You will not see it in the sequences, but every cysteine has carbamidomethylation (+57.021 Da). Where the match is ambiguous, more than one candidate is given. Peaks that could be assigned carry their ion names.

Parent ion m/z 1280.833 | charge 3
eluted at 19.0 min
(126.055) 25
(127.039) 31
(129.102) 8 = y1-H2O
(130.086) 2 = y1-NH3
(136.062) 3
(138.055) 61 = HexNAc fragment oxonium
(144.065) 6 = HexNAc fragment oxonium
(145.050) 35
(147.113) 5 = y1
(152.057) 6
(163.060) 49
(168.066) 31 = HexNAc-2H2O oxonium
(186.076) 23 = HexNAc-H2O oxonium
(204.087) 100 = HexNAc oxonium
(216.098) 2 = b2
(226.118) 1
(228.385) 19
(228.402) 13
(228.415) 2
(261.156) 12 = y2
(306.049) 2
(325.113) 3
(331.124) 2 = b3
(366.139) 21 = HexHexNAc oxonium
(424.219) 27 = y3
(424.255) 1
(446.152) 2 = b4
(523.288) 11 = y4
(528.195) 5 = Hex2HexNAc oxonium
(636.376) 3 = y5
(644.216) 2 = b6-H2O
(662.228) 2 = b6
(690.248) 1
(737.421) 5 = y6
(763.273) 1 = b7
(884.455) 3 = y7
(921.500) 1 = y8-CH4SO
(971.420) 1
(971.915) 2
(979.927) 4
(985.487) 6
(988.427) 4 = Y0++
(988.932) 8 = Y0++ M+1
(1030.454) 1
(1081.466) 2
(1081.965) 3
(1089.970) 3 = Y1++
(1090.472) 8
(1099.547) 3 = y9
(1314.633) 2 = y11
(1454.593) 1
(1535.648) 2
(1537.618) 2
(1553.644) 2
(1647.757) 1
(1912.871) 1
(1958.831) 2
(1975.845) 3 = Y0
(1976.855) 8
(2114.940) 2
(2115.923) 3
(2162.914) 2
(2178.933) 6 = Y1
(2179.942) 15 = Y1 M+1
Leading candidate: TNDDSETN(HexNAc2Hex9)NTM(ox)TLVYNK
Estimated confidence: 0.90
Other candidates: none
Molecular formula: C149H242N24O90S | Calculated monoisotopic mass: 3839.4818 Da | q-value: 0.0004

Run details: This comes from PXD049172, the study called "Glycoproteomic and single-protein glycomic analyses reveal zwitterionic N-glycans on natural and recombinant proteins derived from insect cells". Organisms in this study: Spodoptera frugiperda and Trichoplusia ni. The proteins were cleaved with trypsin. The measurements were made on Orbitrap Exploris 480.